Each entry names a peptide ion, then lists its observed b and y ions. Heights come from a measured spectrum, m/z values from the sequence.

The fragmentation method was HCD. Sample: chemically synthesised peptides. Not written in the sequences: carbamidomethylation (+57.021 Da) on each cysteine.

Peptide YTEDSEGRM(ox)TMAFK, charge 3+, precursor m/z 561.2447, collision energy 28
  {147.1128, 60} y1
  {265.1183, 170} b2
  {294.1812, 40} y2
  {365.2183, 20} y3
  {479.2359, 60} y8^2
  {509.1878, 20} b4
  {543.7571, 30} y9^2
  {587.2732, 170} y10^2
  {644.7867, 250} y11^2
  {709.3079, 1000} y12^2
  {759.8318, 740} y13^2

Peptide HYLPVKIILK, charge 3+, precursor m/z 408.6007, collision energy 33
  {147.1128, 360} y1
  {260.1969, 350} y2
  {301.1295, 610} b2
  {307.7336, 30} y5^2
  {369.7185, 20} b6^2
  {373.2809, 210} y3
  {405.7942, 100} y7^2
  {414.2136, 1000} b3
  {426.2605, 240} b7^2
  {482.8026, 50} b8^2
  {486.3650, 240} y4
  {511.2664, 60} b4
  {610.3348, 280} b5
  {614.4600, 190} y5
  {713.5284, 40} y6
  {738.4297, 90} b6
  {810.5811, 60} y7
  {851.5138, 30} b7

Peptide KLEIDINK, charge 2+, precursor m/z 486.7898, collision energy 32
  {147.1128, 1000} y1
  {242.1863, 121} b2
  {261.1557, 364} y2
  {371.2289, 182} b3
  {374.2398, 242} y3
  {484.3130, 121} b4
  {489.2667, 182} y4
  {599.3399, 273} b5
  {602.3508, 212} y5
  {712.4240, 182} b6
  {731.3934, 545} y6
  {844.4775, 697} y7

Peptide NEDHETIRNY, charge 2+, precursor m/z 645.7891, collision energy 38
  {182.0812, 80} y1
  {244.0928, 160} b2
  {296.1241, 40} y2
  {359.1198, 60} b3
  {452.2252, 220} y3
  {466.7329, 370} y7^2
  {496.1786, 120} b4
  {498.2307, 90} b8^2
  {524.2463, 110} y8^2
  {555.2521, 40} b9^2
  {565.3093, 170} y4
  {588.7676, 40} y9^2
  {625.2213, 90} b5
  {666.3569, 800} y5
  {726.2689, 60} b6
  {795.3995, 1000} y6
  {932.4584, 440} y7
  {1047.4854, 290} y8
  {1176.5280, 30} y9

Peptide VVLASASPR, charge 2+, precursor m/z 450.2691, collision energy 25
  {199.1441, 540} b2
  {272.1717, 20} y2
  {312.2282, 150} b3
  {351.2007, 110} y7^2
  {359.2037, 50} y3
  {383.2653, 40} b4
  {400.7349, 20} y8^2
  {430.2408, 80} y4
  {517.2729, 430} y5
  {588.3100, 470} y6
  {701.3940, 1000} y7
  {800.4625, 40} y8

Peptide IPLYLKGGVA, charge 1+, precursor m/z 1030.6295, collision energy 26
  {211.1441, 90} b2
  {324.2282, 90} b3
  {431.2613, 470} y5
  {487.2915, 620} b4
  {544.3453, 200} y6
  {600.3755, 460} b5
  {707.4086, 190} y7
  {728.4705, 690} b6
  {785.4920, 310} b7
  {820.4927, 60} y8
  {842.5134, 340} b8
  {917.5455, 180} y9
  {941.5818, 1000} b9

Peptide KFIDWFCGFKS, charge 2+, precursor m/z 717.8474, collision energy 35
  {234.1448, 1000} y2
  {276.1707, 786} b2
  {381.2133, 143} y3
  {389.2547, 357} b3
  {438.2347, 286} y4
  {504.2816, 286} b4
  {598.2654, 429} y5
  {690.3610, 143} b5
  {745.3338, 286} y6
  {837.4294, 71} b6
  {931.4131, 214} y7
  {1046.4401, 286} y8
  {1054.4814, 143} b8
  {1159.5240, 286} y9
  {1201.5499, 71} b9
  {1306.5925, 71} y10

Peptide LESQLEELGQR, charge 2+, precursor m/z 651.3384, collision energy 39
  {175.1190, 330} y1
  {243.1339, 960} b2
  {303.1775, 50} y2
  {330.1660, 90} b3
  {360.1990, 420} y3
  {458.2245, 120} b4
  {473.2831, 660} y4
  {602.3256, 590} y5
  {731.3682, 930} y6
  {844.4523, 1000} y7
  {972.5109, 180} y8
  {1059.5430, 960} y9
  {1188.5854, 180} y10

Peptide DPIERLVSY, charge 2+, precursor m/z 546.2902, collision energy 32
  {182.0812, 750} y1
  {213.0870, 310} b2
  {269.1132, 900} y2
  {306.1610, 100} b5^2
  {326.1711, 90} b3
  {362.7030, 120} b6^2
  {368.1816, 20} y3
  {412.2372, 40} b7^2
  {455.2137, 30} b4
  {455.7533, 40} b8^2
  {481.2657, 20} y4
  {488.7767, 220} y8^2
  {611.3148, 200} b5
  {637.3668, 230} y5
  {724.3988, 380} b6
  {766.4094, 1000} y6
  {823.4672, 480} b7
  {879.4935, 840} y7
  {910.4993, 200} b8
  {976.5462, 30} y8

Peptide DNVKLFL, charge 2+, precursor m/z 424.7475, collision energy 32
  {132.1019, 1000} y1
  {230.0771, 830} b2
  {279.1703, 330} y2
  {329.1456, 250} b3
  {392.2544, 50} y3
  {457.2405, 90} b4
  {520.3494, 350} y4
  {570.3246, 320} b5
  {619.4178, 170} y5
  {717.3930, 80} b6

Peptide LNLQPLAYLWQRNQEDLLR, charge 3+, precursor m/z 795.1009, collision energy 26
  {228.1343, 210} b2
  {341.2183, 120} b3
  {401.2871, 20} y3
  {469.2769, 70} b4
  {679.3522, 20} y10^2
  {735.8942, 20} y11^2
  {817.4259, 40} y12^2
  {852.9445, 30} y13^2
  {909.4865, 20} y14^2
  {958.0129, 1000} y15^2
  {1022.0422, 160} y16^2
  {1078.5842, 130} y17^2
  {1135.6056, 20} y18^2

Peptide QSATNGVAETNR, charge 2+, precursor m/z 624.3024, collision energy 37
  {175.1190, 180} y1
  {216.0979, 260} b2
  {287.1350, 130} b3
  {289.1619, 70} y2
  {388.1827, 20} b4
  {390.2096, 330} y3
  {502.2256, 30} b5
  {519.2521, 250} y4
  {590.2892, 1000} y5
  {689.3577, 240} y6
  {729.3526, 50} b8
  {746.3792, 740} y7
  {860.4221, 480} y8
  {961.4697, 410} y9
  {1032.5068, 360} y10
  {1119.5389, 160} y11